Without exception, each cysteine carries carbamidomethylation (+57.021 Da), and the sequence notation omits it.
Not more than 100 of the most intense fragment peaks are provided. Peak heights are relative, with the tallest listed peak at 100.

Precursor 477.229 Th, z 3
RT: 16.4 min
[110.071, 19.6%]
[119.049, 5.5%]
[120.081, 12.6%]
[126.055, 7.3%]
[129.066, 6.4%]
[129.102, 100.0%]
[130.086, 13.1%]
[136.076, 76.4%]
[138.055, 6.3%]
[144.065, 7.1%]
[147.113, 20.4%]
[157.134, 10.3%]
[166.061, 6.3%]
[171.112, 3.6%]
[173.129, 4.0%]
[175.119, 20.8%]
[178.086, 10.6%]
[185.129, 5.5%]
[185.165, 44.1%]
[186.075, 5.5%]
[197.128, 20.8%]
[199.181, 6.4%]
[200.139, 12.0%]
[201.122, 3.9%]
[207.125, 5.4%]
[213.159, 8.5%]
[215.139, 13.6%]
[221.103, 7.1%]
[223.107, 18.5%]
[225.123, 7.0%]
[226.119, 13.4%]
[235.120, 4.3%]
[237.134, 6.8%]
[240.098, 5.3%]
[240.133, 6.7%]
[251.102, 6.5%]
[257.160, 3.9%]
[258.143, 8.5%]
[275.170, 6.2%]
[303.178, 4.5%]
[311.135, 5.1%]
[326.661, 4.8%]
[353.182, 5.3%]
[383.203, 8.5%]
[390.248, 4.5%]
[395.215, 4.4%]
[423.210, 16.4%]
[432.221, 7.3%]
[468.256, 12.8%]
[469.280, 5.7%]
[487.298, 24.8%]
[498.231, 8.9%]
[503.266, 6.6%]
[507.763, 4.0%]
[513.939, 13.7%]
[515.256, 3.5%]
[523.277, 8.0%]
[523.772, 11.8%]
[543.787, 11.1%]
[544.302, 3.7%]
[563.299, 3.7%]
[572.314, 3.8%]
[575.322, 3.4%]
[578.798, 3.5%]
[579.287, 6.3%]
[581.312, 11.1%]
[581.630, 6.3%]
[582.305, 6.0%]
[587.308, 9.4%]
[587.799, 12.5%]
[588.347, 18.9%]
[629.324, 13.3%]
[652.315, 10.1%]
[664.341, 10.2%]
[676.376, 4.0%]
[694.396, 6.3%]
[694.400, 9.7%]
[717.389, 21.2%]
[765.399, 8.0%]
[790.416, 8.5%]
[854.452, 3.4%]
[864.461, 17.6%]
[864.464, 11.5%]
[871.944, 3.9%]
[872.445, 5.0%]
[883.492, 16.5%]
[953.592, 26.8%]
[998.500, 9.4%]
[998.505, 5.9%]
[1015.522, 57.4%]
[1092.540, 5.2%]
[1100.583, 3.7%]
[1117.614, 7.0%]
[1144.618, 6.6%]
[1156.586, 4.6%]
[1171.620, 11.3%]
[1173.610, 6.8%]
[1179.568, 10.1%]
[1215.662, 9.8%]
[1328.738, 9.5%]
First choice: YSSGGNFETPSKR [99%]
Chemical formula: C61H92N18O22
Explained intensity: 21%
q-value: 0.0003
From protein: Occludin (OCLN, Q16625)
Species: Homo sapiens
Measured neutral mass: 1428.665 Da
Peak labels: 120.081 imm(F), 136.076 imm(Y), 175.119 y1, 223.107 a2, 251.102 b2, 390.248 y3, 469.280 y4-H2O, 487.298 y4, 588.347 y5, 717.389 y6, 864.461 y7, 1092.540 y10, 1179.568 y11

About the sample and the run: Material from Homo sapiens was analysed. The digesting enzyme was trypsin. Instrument | Q Exactive.